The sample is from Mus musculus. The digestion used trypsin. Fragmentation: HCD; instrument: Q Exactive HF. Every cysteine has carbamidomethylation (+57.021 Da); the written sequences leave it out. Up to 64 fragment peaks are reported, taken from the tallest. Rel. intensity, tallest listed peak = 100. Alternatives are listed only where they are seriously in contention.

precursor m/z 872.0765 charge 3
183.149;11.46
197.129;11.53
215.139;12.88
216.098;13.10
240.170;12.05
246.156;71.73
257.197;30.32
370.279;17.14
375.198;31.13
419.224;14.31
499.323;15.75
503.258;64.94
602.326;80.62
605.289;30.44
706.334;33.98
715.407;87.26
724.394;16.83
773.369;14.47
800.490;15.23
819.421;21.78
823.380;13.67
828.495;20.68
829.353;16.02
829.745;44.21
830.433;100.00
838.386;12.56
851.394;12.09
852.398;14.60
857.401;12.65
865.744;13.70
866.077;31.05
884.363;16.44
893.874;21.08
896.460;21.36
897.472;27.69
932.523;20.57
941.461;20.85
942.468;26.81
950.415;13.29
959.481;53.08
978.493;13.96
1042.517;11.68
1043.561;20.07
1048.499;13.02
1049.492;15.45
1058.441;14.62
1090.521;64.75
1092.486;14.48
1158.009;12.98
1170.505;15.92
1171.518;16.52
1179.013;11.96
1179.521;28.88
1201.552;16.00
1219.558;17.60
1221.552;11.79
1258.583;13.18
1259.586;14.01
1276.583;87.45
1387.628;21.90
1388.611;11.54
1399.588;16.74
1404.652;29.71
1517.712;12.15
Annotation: 830.433 -> y7, 715.407 -> b6, 602.326 -> y5, 246.156 -> y2, 503.258 -> y4, 959.481 -> y8, 375.198 -> y3, 866.077 -> precursor-H2O+++, 257.197 -> b2, 1179.521 -> y20++, 942.468 -> y8-NH3, 893.874 -> y15++, 941.461 -> y8-H2O, 828.495 -> b7, 1043.561 -> b9, 370.279 -> b3, 1170.505 -> y20-H2O++, 499.323 -> b4, 800.490 -> a7, 950.415 -> b16++, 216.098 -> internal SQ, 240.170 -> b2-NH3, 1042.517 -> y9-CH4SO
Call: KKLETDISQIQGEM[Oxidation]EDIVQEAR + a calcium ion in place of two protons (+37.947 Da) (site open)
Confidence in the match: 90%
Precursor neutral mass: 2613.208 Da